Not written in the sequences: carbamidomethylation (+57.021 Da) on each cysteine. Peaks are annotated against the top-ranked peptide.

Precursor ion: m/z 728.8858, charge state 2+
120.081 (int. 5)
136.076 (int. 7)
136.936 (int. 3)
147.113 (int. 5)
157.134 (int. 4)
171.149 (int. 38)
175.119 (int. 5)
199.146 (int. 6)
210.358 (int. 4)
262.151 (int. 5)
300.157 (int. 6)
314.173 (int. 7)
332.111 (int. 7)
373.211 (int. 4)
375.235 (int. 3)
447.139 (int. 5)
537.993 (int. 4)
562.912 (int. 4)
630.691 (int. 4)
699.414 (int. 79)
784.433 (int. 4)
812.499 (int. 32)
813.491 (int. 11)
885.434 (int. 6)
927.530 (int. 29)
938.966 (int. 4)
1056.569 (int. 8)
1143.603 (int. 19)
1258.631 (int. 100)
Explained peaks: {"175.119": "y(1) +R", "262.151": "y(2) +S", "375.235": "y(3) +I", "699.414": "y(6) +PLN", "812.499": "y(7) +L", "927.530": "y(8) +D", "1056.569": "y(9) +E", "1143.603": "y(10) +S", "1258.631": "y(11) +D", "199.146": "b(2) +VV", "314.173": "b(3) +D", "171.149": "a(2)", "332.111": "int(DSE)", "447.139": "int(DSED)"}
Peptide candidates:
1) VVDSEDLPLNISR (prob. 50%)
2) VVDSEDIPLNLSR (prob. 50%)
These differ only by I and L, which have the same mass.

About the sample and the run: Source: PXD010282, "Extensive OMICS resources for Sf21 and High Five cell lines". Organisms in this study: Spodoptera frugiperda and Trichoplusia ni. Sample details: strain: High Five; material: cells; extract: tryptic peptides, high pH reversed-phase prefractionated; method: MaxQuant Andromeda peak list, HCD FTMS. Proteolysis: trypsin. Fragments with a clear isotope pattern were recalculated as singly charged ions.